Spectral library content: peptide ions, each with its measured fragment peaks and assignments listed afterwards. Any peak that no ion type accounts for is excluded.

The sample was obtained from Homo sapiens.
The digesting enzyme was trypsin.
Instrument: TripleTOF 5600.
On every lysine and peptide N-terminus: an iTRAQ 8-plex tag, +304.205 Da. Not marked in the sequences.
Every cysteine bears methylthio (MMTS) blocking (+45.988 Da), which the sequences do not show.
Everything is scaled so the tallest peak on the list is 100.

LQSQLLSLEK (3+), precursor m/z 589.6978
183.114=6.9 = int LS-H2O
198.087=6.0 = int QS-H2O
201.123=13.0 = int LS
216.098=11.4 = int QS
305.209=20.2 = whole tag
390.307=6.9 = a1
418.291=44.9 = b1
451.317=100.0 = y1
546.349=34.0 = b2
562.356=13.9 = y2-H2O
580.359=45.7 = y2
666.401=8.4 = y9-H2O(2+)
693.439=12.9 = y3
743.445=18.8 = b4-H2O
761.450=51.7 = b4
780.474=27.9 = y4
874.531=38.7 = b5
893.566=6.9 = y5
1056.629=17.9 = b7-H2O
1074.635=5.0 = b7
Conf.: 98%

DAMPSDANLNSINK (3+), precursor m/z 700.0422
282.109=11.9 = int PSD-H2O
300.121=23.9 = int PSD
420.245=44.3 = b1
451.317=83.3 = y1
485.197=16.2 = int PSDAN
491.284=53.7 = b2
565.365=49.2 = y2
594.326=19.5 = a3
622.319=100.0 = b3
765.462=14.3 = y4
879.519=16.3 = y5
1106.504=16.7 = b8
Conf.: 99%